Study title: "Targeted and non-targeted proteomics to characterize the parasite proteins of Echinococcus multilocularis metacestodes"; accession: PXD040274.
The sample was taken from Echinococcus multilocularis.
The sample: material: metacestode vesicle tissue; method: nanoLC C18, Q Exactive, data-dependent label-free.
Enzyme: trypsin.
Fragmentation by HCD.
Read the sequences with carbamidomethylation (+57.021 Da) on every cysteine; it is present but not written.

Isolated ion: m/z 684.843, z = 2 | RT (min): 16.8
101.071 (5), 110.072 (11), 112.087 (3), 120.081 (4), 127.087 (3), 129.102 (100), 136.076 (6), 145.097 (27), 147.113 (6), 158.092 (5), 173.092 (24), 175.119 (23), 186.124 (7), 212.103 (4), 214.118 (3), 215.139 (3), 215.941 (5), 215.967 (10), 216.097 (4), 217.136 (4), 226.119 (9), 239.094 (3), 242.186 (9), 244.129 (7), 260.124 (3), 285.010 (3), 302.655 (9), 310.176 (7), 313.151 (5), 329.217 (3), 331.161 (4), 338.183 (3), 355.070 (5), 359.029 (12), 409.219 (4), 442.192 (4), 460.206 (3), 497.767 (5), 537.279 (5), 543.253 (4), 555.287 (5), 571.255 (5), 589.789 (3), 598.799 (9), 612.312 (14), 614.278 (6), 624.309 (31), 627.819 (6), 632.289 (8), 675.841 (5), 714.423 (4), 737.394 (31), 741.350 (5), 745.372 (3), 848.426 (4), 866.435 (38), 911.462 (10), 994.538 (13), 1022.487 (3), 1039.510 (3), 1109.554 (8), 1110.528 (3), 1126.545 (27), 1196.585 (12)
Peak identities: 175.119 -> y1 +R, 338.183 -> y2 +Y, 409.219 -> y3 +A, 537.279 -> y4 +Q, 624.309 -> y5 +S, 737.394 -> y6 +I, 866.435 -> y7 +E, 994.538 -> y8 +K, 497.767 -> y8++, 1109.554 -> y9 +D, 555.287 -> y9++, 1196.585 -> y10 +S, 598.799 -> y10++, 173.092 -> b2 +TA, 260.124 -> b3 +S, 632.289 -> b6 +DKE, 745.372 -> b7 +I, 158.092 -> y1-NH3, 848.426 -> y7-H2O, 589.789 -> y10-H2O++, 614.278 -> b6-H2O, 145.097 -> a2, 675.841 -> precursor-H2O++, 216.097 -> SQ internal, 244.129 -> DK internal, 313.151 -> SDK-H2O internal, 331.161 -> SDK internal, 460.206 -> SDKE internal, 101.071 -> Q immonium, 112.087 -> R-NH3 immonium, 136.076 -> Y immonium
Likeliest peptide: TASDKEISQAYR, 99%
Modifications: none
Theoretical neutral mass: 1367.6681 Da
Bonds covered: 10 of 11
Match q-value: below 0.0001
Species: Echinococcus multilocularis
Neutral mass: 1367.671 Da
Order taken from the database: T1-A2